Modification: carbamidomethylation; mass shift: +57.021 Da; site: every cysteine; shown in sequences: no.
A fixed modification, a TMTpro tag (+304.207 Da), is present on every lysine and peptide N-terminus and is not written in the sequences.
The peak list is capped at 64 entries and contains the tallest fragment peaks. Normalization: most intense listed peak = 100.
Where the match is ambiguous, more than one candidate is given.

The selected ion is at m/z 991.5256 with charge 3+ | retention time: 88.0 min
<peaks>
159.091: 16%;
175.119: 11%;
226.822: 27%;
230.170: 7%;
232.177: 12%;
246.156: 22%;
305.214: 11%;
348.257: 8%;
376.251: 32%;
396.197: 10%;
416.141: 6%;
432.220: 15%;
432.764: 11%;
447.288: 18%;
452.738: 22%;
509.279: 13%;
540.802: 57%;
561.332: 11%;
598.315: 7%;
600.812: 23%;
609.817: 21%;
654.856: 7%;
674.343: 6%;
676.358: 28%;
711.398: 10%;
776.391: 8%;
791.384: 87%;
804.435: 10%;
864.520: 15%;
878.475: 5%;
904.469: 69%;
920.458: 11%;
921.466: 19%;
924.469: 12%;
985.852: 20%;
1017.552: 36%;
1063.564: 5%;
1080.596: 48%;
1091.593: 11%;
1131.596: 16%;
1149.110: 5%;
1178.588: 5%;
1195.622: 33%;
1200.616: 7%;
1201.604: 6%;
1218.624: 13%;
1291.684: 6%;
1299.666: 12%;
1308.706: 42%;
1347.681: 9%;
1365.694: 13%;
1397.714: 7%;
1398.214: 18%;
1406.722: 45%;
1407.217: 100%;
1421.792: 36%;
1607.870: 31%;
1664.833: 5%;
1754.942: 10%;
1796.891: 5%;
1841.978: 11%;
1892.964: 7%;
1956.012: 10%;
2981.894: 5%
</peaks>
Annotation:
mz,ion
175.119,y1+
246.156,y2+
432.220,y4+
864.520,y5+
432.764,y5++
1080.596,y7+
540.802,y7++
1195.622,y8+
598.315,y8++
1308.706,y9+
654.856,y9++
1421.792,y10+
711.398,y10++
1607.870,y11+
804.435,y11++
1754.942,y12+
1841.978,y13+
1956.012,y14+
1091.593,y16++
1149.110,y17++
376.251,b1+
447.288,b2+
561.332,b3+
676.358,b4+
791.384,b5+
904.469,b6+
1017.552,b7+
1131.596,b8+
1218.624,b9+
1365.694,b10+
1892.964,b14+
1063.564,y7-NH3+
1178.588,y8-NH3+
1291.684,y9-NH3+
1200.616,b9-H2O+
1201.604,b9-NH3+
1347.681,b10-H2O+
348.257,a1+
985.852,precursor-NH3+++
416.141,int. ANDD
159.091,immonium W
305.214,intact tag
Proposed peptide: AANDDLLNSFWLLDSEKGEAR (0.99)
Modifications: only the fixed ones; Formula: C119[13C]14H208N30[15N]4O42; Theoretical neutral mass: 2971.5536 Da; Explained intensity: 68%; Bond coverage: 18 of 20; Observed mass: 2971.555 Da; Residues whose order the peaks leave open: S15-E16, G18-E19

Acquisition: The peptides come from proteins digested with trypsin. What were the spectra measured on? Orbitrap Fusion Lumos.